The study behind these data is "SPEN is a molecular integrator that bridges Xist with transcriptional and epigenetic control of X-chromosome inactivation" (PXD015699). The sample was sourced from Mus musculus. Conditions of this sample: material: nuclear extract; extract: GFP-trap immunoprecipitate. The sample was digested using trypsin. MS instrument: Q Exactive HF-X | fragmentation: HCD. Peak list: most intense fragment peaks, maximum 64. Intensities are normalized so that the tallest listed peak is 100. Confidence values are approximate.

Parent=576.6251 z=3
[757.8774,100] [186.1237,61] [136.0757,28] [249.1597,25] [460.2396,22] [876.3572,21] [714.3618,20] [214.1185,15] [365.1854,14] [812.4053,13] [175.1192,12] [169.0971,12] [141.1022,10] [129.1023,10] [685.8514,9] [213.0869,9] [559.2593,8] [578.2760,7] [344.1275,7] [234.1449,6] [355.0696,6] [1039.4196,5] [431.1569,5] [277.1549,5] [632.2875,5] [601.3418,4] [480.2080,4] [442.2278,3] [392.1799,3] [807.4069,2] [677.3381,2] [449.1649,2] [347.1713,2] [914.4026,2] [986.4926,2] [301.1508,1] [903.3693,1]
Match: NVSGPMRQQEQQVAR - 0.99
Modified residues: none
Mass error: +0.1 ppm
Intensity explained: 49%
Protein's organism: Mus musculus
Assignments:
| m/z | ion |
|---|---|
| 175.1192 | y1 |
| 186.1237 | a2 |
| 214.1185 | b2 |
| 301.1508 | b3 |
| 601.3418 | y5 |
| 677.3381 | y11-NH3 2+ |
| 685.8514 | y11 2+ |
| 714.3618 | y12 2+ |
| 757.8774 | y13 2+ |
| 807.4069 | y14 2+ |
| 986.4926 | y8 |